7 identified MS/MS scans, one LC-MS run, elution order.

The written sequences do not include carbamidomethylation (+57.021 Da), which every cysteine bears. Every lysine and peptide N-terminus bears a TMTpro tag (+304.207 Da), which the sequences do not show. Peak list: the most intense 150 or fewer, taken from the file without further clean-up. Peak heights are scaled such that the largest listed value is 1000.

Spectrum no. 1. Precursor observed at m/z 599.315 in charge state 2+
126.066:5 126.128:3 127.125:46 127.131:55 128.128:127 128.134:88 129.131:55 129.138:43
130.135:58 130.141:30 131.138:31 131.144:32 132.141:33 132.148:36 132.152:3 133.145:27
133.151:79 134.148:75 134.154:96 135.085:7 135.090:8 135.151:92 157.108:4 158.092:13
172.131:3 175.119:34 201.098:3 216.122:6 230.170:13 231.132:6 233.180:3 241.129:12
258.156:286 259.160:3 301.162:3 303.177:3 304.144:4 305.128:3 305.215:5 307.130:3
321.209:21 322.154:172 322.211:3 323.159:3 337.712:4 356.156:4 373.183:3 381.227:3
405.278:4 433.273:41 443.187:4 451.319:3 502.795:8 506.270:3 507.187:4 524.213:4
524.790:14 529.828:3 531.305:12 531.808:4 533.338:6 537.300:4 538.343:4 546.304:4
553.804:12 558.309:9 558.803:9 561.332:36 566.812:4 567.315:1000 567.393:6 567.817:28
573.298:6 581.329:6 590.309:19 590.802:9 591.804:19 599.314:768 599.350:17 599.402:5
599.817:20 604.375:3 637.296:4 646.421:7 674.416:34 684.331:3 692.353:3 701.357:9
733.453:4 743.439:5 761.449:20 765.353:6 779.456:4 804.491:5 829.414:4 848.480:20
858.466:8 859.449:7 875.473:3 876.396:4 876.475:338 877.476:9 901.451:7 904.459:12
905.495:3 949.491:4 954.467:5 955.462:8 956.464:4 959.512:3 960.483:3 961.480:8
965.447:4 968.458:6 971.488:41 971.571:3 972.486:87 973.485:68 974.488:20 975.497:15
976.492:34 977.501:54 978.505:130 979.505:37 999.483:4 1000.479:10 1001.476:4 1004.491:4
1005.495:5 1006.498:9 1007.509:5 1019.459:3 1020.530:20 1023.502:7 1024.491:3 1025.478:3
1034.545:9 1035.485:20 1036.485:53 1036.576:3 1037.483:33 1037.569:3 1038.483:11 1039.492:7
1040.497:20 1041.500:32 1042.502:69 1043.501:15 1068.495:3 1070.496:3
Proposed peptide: QQLSDM(+15.99)R 99%
PTMs: oxidation on M6; Theoretical neutral mass: 1196.6144 Da
Interpreted peaks: reporter = 126.128, reporter = 127.125, reporter = 127.131, reporter = 128.128, reporter = 128.134, reporter = 129.131, reporter = 129.138, reporter = 130.135, reporter = 130.141, reporter = 131.138, reporter = 131.144, reporter = 132.141, reporter = 132.148, reporter = 132.152, reporter = 133.145, reporter = 133.151, reporter = 134.148, reporter = 134.154, reporter = 135.151, y1-H2O = 157.108, y1-NH3 = 158.092, y1 = 175.119, y2-CH4SO = 258.156, y2-CH4SO isotope = 259.160, y2-H2O = 304.144, y2-NH3 = 305.128, whole tag = 305.215, y2 = 322.154, y2 isotope = 323.159, y3-CH4SO = 373.183, a1 = 405.278, b1 = 433.273, y4-NH3 = 507.187, y4 = 524.213, a2 = 533.338, b2 = 561.332, precursor-CH4SO++ = 567.315, precursor-CH4SO++ isotope = 567.817, y5-CH4SO = 573.298, precursor-H2O++ = 590.309, precursor-NH3++ = 590.802, precursor++ = 599.314, precursor++ isotope = 599.817, y5 = 637.296, a3 = 646.421, b3 = 674.416, y6-CH4SO = 701.357, a4 = 733.453, b4-H2O = 743.439, b4 = 761.449, y6 = 765.353, a5 = 848.480, b5-H2O = 858.466, b5-NH3 = 859.449, b5 = 876.475, b5 isotope = 877.476, b6-CH4SO = 959.512, b6-H2O = 1005.495, b6 = 1023.502

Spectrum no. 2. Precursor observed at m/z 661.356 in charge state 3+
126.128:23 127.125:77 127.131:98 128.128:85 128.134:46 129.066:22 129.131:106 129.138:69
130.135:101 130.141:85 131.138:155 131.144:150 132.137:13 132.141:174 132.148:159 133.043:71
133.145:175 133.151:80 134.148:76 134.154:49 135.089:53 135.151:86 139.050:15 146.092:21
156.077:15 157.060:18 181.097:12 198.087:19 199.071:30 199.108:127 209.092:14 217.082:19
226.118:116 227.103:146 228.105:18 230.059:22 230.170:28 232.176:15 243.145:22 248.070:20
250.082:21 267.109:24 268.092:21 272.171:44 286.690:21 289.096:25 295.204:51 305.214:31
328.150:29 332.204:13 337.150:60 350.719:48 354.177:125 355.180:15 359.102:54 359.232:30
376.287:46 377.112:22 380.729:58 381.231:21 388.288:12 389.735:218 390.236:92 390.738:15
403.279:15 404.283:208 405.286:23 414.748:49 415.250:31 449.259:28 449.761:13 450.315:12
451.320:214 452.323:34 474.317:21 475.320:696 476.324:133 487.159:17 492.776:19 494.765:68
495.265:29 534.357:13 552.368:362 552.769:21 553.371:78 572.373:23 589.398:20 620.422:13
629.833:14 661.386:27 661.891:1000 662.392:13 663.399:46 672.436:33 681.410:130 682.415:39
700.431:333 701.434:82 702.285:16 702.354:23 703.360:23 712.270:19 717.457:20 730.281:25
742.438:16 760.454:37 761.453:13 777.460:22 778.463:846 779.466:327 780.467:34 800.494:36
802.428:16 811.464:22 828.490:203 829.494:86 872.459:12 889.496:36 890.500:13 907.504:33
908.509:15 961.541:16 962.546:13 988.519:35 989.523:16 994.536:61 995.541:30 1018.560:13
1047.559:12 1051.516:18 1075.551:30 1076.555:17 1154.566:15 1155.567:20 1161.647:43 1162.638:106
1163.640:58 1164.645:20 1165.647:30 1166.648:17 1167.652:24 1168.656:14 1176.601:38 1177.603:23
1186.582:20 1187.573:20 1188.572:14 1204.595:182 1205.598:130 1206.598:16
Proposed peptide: VAPQQCSEPETK 99%
PTMs: only the fixed ones; Theoretical neutral mass: 1981.0436 Da
Interpreted peaks: reporter = 126.128, reporter = 127.125, reporter = 127.131, reporter = 128.128, reporter = 128.134, reporter = 129.131, reporter = 129.138, reporter = 130.135, reporter = 130.141, reporter = 131.138, reporter = 131.144, reporter = 132.137, reporter = 132.141, reporter = 132.148, C(cam) immonium = 133.043, reporter = 133.145, reporter = 133.151, reporter = 134.148, reporter = 134.154, reporter = 135.151, int SE-H2O = 199.071, int EP-CO = 199.108, int EP-H2O = 209.092, int SE = 217.082, int PQ = 226.118, int EP = 227.103, int EP isotope = 228.105, int CS-H2O = 230.059, int CS = 248.070, int QC = 289.096, whole tag = 305.214, int PET = 328.150, y3-H2O++ = 332.204, int PQQ = 354.177, int PQQ isotope = 355.180, int CSE-H2O = 359.102, a1 = 376.287, int CSE = 377.112, y4-H2O++ = 380.729, y4-H2O++ isotope = 381.231, y4++ = 389.735, y4++ isotope = 390.236, y4++ 2nd isotope = 390.738, b1 = 404.283, b1 isotope = 405.286, y1 = 451.320, y1 isotope = 452.323, b2 = 475.320, b2 isotope = 476.324, y2-H2O = 534.357, y2 = 552.368, y2 isotope = 553.371, b3 = 572.373, y3-H2O = 663.399, a4 = 672.436, y3 = 681.410, y3 isotope = 682.415, b4 = 700.431, b4 isotope = 701.434, int PQQCSE = 730.281, y4-H2O = 760.454, y4-H2O isotope = 761.453, y4 = 778.463, y4 isotope = 779.466, y4 2nd isotope = 780.467, a5 = 800.494, b5-NH3 = 811.464, b5 = 828.490, b5 isotope = 829.494, y5-H2O = 889.496, y5-H2O isotope = 890.500, y5 = 907.504, y5 isotope = 908.509, b6 = 988.519, b6 isotope = 989.523, y6 = 994.536, y6 isotope = 995.541, a7 = 1047.559, b7 = 1075.551, b7 isotope = 1076.555, y7 = 1154.566, y7 isotope = 1155.567, a8 = 1176.601, a8 isotope = 1177.603, b8-H2O = 1186.582, b8-NH3 = 1187.573, b8-NH3 isotope = 1188.572, b8 = 1204.595, b8 isotope = 1205.598, b8 2nd isotope = 1206.598

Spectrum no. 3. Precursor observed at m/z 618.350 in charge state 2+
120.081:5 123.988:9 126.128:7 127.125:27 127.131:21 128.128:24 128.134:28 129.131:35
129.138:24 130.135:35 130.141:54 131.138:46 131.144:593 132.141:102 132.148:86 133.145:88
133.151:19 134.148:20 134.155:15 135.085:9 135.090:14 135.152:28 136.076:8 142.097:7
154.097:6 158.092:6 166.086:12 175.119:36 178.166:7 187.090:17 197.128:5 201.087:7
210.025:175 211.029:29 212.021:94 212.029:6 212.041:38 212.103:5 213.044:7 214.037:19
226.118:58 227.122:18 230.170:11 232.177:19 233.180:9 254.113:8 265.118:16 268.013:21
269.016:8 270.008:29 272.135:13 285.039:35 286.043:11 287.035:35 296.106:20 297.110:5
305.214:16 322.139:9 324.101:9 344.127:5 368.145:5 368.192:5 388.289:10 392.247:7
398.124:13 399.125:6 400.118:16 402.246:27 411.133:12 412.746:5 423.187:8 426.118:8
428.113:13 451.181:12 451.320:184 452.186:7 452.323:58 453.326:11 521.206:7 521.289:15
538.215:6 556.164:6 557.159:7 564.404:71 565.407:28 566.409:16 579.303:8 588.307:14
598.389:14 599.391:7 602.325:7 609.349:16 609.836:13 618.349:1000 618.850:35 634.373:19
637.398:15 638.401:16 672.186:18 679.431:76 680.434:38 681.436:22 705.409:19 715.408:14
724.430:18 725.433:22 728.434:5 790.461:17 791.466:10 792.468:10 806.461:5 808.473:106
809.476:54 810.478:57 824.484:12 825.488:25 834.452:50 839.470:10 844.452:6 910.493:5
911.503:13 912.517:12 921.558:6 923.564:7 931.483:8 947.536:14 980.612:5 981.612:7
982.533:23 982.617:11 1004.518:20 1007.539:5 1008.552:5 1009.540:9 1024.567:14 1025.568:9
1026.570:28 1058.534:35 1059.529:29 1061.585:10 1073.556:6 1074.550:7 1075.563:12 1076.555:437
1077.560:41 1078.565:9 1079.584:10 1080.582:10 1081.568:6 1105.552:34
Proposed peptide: SEIAELNR 90%
PTMs: only the fixed ones; Theoretical neutral mass: 1234.6842 Da
Interpreted peaks: reporter = 126.128, reporter = 127.125, reporter = 127.131, reporter = 128.128, reporter = 128.134, reporter = 129.131, reporter = 129.138, reporter = 130.135, reporter = 130.141, reporter = 131.138, reporter = 131.144, reporter = 132.141, reporter = 132.148, reporter = 133.145, reporter = 133.151, reporter = 134.148, reporter = 134.155, reporter = 135.152, y1-NH3 = 158.092, y1 = 175.119, y2-NH3 = 272.135, whole tag = 305.214, b1 = 392.247, y3 = 402.246, b2 = 521.289, y5 = 602.325, precursor-H2O++ = 609.349, precursor-NH3++ = 609.836, precursor++ = 618.349, precursor++ isotope = 618.850, b3 = 634.373, b4 = 705.409, y6 = 715.408, a5 = 806.461, b5 = 834.452, y7 = 844.452, b6 = 947.536, b7 = 1061.585

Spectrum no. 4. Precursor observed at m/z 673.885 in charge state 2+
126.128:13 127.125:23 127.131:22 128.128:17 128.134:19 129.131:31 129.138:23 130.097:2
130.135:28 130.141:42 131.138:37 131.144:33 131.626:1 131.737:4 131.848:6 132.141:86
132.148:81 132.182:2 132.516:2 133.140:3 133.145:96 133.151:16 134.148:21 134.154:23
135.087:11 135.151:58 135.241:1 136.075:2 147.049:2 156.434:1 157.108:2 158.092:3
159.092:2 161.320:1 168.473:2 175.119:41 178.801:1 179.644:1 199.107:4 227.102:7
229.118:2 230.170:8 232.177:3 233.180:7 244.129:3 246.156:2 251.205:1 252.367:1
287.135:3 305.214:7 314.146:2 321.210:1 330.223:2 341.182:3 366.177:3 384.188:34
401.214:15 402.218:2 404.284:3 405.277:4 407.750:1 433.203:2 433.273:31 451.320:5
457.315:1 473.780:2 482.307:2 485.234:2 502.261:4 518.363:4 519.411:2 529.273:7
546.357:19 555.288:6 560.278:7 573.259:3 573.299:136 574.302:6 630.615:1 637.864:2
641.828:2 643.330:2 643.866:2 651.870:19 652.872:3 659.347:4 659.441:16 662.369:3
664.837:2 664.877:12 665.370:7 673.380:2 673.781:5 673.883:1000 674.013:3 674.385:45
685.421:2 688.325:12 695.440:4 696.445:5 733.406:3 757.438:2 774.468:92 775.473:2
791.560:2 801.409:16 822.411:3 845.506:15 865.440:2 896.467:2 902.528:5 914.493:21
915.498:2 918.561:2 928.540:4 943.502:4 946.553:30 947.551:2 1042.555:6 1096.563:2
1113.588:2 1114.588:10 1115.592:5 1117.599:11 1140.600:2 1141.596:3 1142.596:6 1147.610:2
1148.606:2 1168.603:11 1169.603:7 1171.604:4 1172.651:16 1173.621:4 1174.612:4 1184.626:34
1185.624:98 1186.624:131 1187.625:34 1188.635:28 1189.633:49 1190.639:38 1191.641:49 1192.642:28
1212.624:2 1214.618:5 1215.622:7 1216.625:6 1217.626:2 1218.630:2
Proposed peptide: QIIDATPER 99%
PTMs: only the fixed ones; Theoretical neutral mass: 1345.7526 Da
Interpreted peaks: reporter = 126.128, reporter = 127.125, reporter = 127.131, reporter = 128.128, reporter = 128.134, reporter = 129.131, reporter = 129.138, reporter = 130.135, reporter = 130.141, reporter = 131.138, reporter = 131.144, reporter = 132.141, reporter = 132.148, reporter = 133.140, reporter = 133.145, reporter = 133.151, reporter = 134.148, reporter = 134.154, reporter = 135.151, y1-H2O = 157.108, y1-NH3 = 158.092, y1 = 175.119, int TP = 199.107, int PE = 227.102, int ID = 229.118, y2-NH3 = 287.135, whole tag = 305.214, y3-NH3 = 384.188, y3 = 401.214, y3 isotope = 402.218, a1 = 405.277, b1 = 433.273, y4-NH3 = 485.234, y4 = 502.261, a2 = 518.363, b2 = 546.357, y5-H2O = 555.288, y5 = 573.299, y5 isotope = 574.302, b3 = 659.441, precursor-H2O++ = 664.877, precursor++ = 673.883, precursor++ isotope = 674.385, y6 = 688.325, b4-NH3 = 757.438, b4 = 774.468, b4 isotope = 775.473, y7 = 801.409, b5 = 845.506, y8 = 914.493, y8 isotope = 915.498, a6 = 918.561, b6-H2O = 928.540, b6 = 946.553, b6 isotope = 947.551, b8 = 1172.651

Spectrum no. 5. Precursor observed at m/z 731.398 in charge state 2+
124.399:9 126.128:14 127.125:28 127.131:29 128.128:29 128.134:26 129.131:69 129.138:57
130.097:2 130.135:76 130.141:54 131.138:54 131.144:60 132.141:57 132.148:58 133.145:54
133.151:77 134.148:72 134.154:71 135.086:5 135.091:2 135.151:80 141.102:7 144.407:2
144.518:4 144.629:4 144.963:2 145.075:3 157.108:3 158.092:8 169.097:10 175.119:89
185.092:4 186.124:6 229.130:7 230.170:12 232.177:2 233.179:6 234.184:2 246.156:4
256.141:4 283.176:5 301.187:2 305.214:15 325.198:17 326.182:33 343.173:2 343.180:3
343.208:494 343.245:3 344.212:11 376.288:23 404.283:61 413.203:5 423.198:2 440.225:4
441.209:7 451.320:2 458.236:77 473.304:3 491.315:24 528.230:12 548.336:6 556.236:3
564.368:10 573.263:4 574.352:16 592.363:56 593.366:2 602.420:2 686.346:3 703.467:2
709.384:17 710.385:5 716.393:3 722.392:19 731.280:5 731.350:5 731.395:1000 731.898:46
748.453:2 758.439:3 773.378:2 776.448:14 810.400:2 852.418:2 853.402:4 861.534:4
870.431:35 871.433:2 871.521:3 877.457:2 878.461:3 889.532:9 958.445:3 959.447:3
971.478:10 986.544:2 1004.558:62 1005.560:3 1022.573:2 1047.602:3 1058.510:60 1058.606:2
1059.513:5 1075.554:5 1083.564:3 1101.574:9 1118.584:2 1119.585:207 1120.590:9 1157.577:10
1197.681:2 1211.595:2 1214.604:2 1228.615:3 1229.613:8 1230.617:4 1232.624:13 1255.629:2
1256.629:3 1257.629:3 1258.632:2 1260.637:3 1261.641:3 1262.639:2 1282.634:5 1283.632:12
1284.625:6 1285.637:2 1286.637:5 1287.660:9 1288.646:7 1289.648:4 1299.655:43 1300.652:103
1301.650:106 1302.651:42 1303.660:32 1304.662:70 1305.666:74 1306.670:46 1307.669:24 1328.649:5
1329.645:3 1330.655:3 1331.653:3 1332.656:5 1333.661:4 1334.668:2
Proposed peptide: VSTPSLDDPAR 99%
PTMs: only the fixed ones; Theoretical neutral mass: 1460.7796 Da
Interpreted peaks: reporter = 126.128, reporter = 127.125, reporter = 127.131, reporter = 128.128, reporter = 128.134, reporter = 129.131, reporter = 129.138, reporter = 130.135, reporter = 130.141, reporter = 131.138, reporter = 131.144, reporter = 132.141, reporter = 132.148, reporter = 133.145, reporter = 133.151, reporter = 134.148, reporter = 134.154, reporter = 135.151, int PA-CO = 141.102, y1-H2O = 157.108, y1-NH3 = 158.092, int PA = 169.097, y1 = 175.119, int PS = 185.092, y2-NH3 = 229.130, y2 = 246.156, whole tag = 305.214, y3-H2O = 325.198, y3-NH3 = 326.182, y3 = 343.208, y3 isotope = 344.212, a1 = 376.288, b1 = 404.283, int PSLD = 413.203, y4-H2O = 440.225, y4-NH3 = 441.209, y4 = 458.236, b2-H2O = 473.304, b2 = 491.315, int PSLDD = 528.230, y5-NH3 = 556.236, a3 = 564.368, y5 = 573.263, b3-H2O = 574.352, b3 = 592.363, b3 isotope = 593.366, y6 = 686.346, precursor-H2O++ = 722.392, precursor++ = 731.395, precursor++ isotope = 731.898, a5 = 748.453, b5-H2O = 758.439, y7 = 773.378, b5 = 776.448, y8-H2O = 852.418, y8-NH3 = 853.402, a6 = 861.534, y8 = 870.431, y8 isotope = 871.433, b6-H2O = 871.521, b6 = 889.532, y9 = 971.478, b7-H2O = 986.544, b7 = 1004.558, b7 isotope = 1005.560, y10 = 1058.510, y10 isotope = 1059.513, b8-H2O = 1101.574, b8 = 1119.585, b8 isotope = 1120.590

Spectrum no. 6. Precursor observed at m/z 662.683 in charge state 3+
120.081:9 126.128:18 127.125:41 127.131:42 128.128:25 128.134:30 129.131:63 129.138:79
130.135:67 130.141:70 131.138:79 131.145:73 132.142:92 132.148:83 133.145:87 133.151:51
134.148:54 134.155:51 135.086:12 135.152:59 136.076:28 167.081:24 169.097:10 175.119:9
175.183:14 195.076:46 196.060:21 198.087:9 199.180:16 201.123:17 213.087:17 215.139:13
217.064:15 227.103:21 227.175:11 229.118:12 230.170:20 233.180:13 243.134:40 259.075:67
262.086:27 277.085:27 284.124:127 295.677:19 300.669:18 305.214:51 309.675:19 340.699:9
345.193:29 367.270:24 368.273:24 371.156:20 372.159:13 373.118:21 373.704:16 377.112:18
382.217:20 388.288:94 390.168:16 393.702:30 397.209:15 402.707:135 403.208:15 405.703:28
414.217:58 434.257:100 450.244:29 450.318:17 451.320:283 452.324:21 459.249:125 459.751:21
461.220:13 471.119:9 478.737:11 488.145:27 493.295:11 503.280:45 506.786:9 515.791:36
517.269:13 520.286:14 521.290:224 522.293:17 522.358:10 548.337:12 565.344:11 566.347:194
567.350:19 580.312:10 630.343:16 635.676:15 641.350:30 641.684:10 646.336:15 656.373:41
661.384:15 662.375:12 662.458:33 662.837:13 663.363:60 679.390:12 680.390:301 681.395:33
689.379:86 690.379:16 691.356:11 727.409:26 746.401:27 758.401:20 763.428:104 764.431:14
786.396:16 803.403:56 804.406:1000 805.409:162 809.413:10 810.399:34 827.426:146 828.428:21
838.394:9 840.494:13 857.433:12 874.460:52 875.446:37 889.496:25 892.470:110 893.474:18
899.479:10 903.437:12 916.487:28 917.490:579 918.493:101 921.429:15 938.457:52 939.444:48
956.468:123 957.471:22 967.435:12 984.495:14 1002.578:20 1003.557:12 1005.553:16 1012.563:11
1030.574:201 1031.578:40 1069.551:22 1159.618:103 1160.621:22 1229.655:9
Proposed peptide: ESPADLLEM(+15.99)NDK 99%
PTMs: oxidation on M9; Theoretical neutral mass: 1985.0273 Da
Interpreted peaks: reporter = 126.128, reporter = 127.125, reporter = 127.131, reporter = 128.128, reporter = 128.134, reporter = 129.131, reporter = 129.138, reporter = 130.135, reporter = 130.141, reporter = 131.138, reporter = 131.145, reporter = 132.142, reporter = 132.148, reporter = 133.145, reporter = 133.151, reporter = 134.148, reporter = 134.155, reporter = 135.152, int PA = 169.097, int LL-CO = 199.180, int DL-CO = 201.123, int LE-CO = 215.139, int LL = 227.175, int DL = 229.118, int LE = 243.134, int EM(+15.99)-H2O = 259.075, int M(+15.99)N = 262.086, int EM(+15.99) = 277.085, int PAD = 284.124, whole tag = 305.214, y3++ = 340.699, int SPAD = 371.156, int LEM(+15.99)-H2O = 372.159, int M(+15.99)ND = 377.112, y4-CH4SO++ = 382.217, int LEM(+15.99) = 390.168, int PADL = 397.209, y4-NH3++ = 405.703, y4++ = 414.217, b1 = 434.257, y1 = 451.320, y1 isotope = 452.324, y5++ = 478.737, a2 = 493.295, b2-H2O = 503.280, b2 = 521.290, b2 isotope = 522.293, y2-H2O = 548.337, y2 = 566.347, y2 isotope = 567.350, precursor-CH4SO+++ = 641.350, precursor-CH4SO+++ isotope = 641.684, a4 = 661.384, y3-H2O = 662.375, y3 = 680.390, y3 isotope = 681.395, b4 = 689.379, b4 isotope = 690.379, y4-CH4SO = 763.428, y4-CH4SO isotope = 764.431, b5-H2O = 786.396, b5 = 804.406, b5 isotope = 805.409, y4-H2O = 809.413, y4-NH3 = 810.399, y4 = 827.426, y4 isotope = 828.428, a6 = 889.496, y5-CH4SO = 892.470, y5-CH4SO isotope = 893.474, b6-H2O = 899.479, b6 = 917.490, b6 isotope = 918.493, y5-H2O = 938.457, y5-NH3 = 939.444, y5 = 956.468, y5 isotope = 957.471, a7 = 1002.578, y6-CH4SO = 1005.553, b7-H2O = 1012.563, b7 = 1030.574, b7 isotope = 1031.578, y6 = 1069.551, b8 = 1159.618, b8 isotope = 1160.621

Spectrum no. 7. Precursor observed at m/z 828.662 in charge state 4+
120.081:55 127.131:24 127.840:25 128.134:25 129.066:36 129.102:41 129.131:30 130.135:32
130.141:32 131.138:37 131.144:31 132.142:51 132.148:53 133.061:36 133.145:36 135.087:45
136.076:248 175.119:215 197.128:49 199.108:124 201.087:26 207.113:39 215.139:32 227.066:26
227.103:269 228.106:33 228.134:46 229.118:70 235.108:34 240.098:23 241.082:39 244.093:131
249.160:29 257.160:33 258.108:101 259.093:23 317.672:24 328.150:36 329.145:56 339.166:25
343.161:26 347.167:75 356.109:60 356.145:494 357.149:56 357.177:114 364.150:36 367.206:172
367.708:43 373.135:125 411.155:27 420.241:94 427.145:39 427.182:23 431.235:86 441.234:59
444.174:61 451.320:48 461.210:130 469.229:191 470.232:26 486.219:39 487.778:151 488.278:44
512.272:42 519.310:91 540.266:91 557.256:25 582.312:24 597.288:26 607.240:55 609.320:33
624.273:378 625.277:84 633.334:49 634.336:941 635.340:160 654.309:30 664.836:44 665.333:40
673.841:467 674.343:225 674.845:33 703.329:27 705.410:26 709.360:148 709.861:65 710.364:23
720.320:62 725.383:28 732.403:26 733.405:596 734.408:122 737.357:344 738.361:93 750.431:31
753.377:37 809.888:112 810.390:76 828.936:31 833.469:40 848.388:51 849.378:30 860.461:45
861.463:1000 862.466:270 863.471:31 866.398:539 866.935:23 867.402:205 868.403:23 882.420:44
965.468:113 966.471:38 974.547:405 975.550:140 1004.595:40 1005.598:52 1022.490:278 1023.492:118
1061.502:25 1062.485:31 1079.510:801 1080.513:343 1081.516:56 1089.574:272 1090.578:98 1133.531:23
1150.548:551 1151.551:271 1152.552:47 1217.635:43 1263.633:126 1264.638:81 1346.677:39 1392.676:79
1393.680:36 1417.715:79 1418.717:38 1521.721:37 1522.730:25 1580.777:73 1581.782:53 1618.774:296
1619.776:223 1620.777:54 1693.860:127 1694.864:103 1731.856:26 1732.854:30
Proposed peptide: DVDVQIDQEAYLPEEIAGGVEIYNGDR 99%
PTMs: only the fixed ones; Theoretical neutral mass: 3310.6166 Da
Interpreted peaks: reporter = 127.131, reporter = 128.134, int AG = 129.066, reporter = 129.131, reporter = 130.135, reporter = 130.141, reporter = 131.138, reporter = 131.144, reporter = 132.142, reporter = 132.148, reporter = 133.145, Y immonium = 136.076, y1 = 175.119, int PE-CO = 199.108, int EA = 201.087, int AY-CO = 207.113, int PE = 227.103, int PE isotope = 228.106, int VQ = 228.134, int ID = 229.118, int AY = 235.108, int QE-H2O = 240.098, int EE-H2O = 241.082, int DQ = 244.093, int QE = 258.108, int EE = 259.093, int QEA = 329.145, int DVQ = 343.161, y3 = 347.167, int PEE = 356.145, int PEE isotope = 357.149, int QID = 357.177, int EAY = 364.150, int DQE = 373.135, b1 = 420.241, int DQEA = 444.174, y4 = 461.210, int LPEE = 469.229, int LPEE isotope = 470.232, int IDQE = 486.219, b2 = 519.310, int PEEIA = 540.266, int PEEIAG = 597.288, y5 = 624.273, y5 isotope = 625.277, b3 = 634.336, b3 isotope = 635.340, a4 = 705.410, b4 = 733.405, b4 isotope = 734.408, y6 = 737.357, y6 isotope = 738.361, y15++ = 809.888, y15++ isotope = 810.390, a5 = 833.469, y7-H2O = 848.388, y7-NH3 = 849.378, b5 = 861.463, b5 isotope = 862.466, b5 2nd isotope = 863.471, y7 = 866.398, y7 isotope = 867.402, y7 2nd isotope = 868.403, y8 = 965.468, y8 isotope = 966.471, b6 = 974.547, b6 isotope = 975.550, y9 = 1022.490, y9 isotope = 1023.492, y10-H2O = 1061.502, y10-NH3 = 1062.485, y10 = 1079.510, y10 isotope = 1080.513, y10 2nd isotope = 1081.516, b7 = 1089.574, b7 isotope = 1090.578, y11-NH3 = 1133.531, y11 = 1150.548, y11 isotope = 1151.551, y11 2nd isotope = 1152.552, b8 = 1217.635, y12 = 1263.633, y12 isotope = 1264.638, b9 = 1346.677, y13 = 1392.676, y13 isotope = 1393.680, b10 = 1417.715, b10 isotope = 1418.717, y14 = 1521.721, y14 isotope = 1522.730, b11 = 1580.777, b11 isotope = 1581.782, y15 = 1618.774, y15 isotope = 1619.776, y15 2nd isotope = 1620.777, b12 = 1693.860, b12 isotope = 1694.864, y16 = 1731.856, y16 isotope = 1732.854

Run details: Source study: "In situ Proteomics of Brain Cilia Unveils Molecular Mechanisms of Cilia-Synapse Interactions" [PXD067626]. Sample source (organism): Mus musculus. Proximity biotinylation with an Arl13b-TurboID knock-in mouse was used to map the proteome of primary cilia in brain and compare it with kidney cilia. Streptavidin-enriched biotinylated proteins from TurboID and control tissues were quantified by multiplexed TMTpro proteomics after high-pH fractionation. Streptavidin bead enrichment of biotinylated proteins, on-bead trypsin digestion, TMTpro labelling, pooling, high-pH reversed-phase fractionation (6 or 12 fractions); nanoLC on Accucore C18 with FAIMS on Orbitrap Exploris 480 or Ascend, HCD MS2. Recorded for this sample: extract: streptavidin-enriched biotinylated proteins; fraction: fraction 3. The sample was digested using trypsin. MS2 fragmentation method: HCD.